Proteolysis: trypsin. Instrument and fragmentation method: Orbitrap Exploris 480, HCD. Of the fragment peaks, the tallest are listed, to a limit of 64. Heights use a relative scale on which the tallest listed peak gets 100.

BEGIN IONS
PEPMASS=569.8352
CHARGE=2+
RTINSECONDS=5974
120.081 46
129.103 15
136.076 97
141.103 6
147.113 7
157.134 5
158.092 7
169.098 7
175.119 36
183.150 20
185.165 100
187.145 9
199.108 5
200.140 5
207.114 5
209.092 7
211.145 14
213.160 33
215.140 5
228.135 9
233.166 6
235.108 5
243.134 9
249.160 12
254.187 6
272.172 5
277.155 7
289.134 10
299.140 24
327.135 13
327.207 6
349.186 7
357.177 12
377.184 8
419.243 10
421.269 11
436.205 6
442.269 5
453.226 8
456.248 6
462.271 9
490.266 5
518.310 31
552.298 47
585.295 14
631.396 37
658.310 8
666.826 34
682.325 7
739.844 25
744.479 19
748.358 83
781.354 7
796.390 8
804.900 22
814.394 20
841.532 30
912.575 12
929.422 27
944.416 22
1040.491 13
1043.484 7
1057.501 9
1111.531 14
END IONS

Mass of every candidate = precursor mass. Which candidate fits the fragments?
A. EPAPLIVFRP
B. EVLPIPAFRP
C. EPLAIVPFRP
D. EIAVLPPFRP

Answer: A

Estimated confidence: 99%
Labelled peaks:
120.081	imm(F)
631.396	y5
518.310	y4
841.532	y7
744.479	y6
912.575	y8
421.269	y7²⁺
419.243	y3
377.184	b4-H2O
209.092	b2-H2O
199.108	a2
272.172	y2
490.266	b5-H2O